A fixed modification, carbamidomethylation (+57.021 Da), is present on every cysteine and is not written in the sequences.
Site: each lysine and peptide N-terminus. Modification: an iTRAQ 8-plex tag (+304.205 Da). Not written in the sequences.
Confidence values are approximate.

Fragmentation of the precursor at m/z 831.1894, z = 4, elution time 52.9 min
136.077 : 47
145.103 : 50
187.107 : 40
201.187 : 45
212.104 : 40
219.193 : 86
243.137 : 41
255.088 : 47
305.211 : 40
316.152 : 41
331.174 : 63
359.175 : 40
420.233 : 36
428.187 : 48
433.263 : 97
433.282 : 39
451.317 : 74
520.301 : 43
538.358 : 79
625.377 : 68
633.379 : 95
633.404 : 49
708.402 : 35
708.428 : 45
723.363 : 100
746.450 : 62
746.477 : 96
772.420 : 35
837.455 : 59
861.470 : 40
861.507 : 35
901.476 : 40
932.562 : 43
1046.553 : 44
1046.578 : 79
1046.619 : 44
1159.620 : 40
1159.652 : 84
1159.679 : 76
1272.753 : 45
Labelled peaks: 451.32 (y1 +K), 538.36 (y2 +S), 625.38 (y3 +S), 772.42 (y4 +M[+15.9949]), 901.48 (y5 +E), 723.36 (y11++), 520.30 (b2 +QS), 633.38 (b3 +L), 746.48 (b4 +I), 861.51 (b5 +N[+0.9840]), 1046.58 (b8 +AGG), 1159.65 (b9 +I), 1272.75 (b10 +I), 212.10 (internal PGG), 316.15 (internal SVE), 305.21 (whole tag)
Hits:
1) QSLIN[+0.9840]AGGIIEQSFLPGGFSVEM[+15.9949]SSK, probability 0.98
Elemental formula: C133[13C]14H237N35[15N]2O47S; Theoretical neutral mass: 3320.7424 Da; Mass error: -4.2 ppm; Matched intensity: 45%; Bond coverage: 13 of 25; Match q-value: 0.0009; Neutral mass: 3320.728 Da; Residues the ladder does not order: Q1-S2, A6-G8, E11-L15, P16-V21

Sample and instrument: The specimen is from Arachis hypogaea. Sample details: run type: fraction series; material: shell; extract: high-pH reversed-phase peptide fraction; itraq channels: mixed treatment conditions. Protease: trypsin. MS instrument: TripleTOF 5600.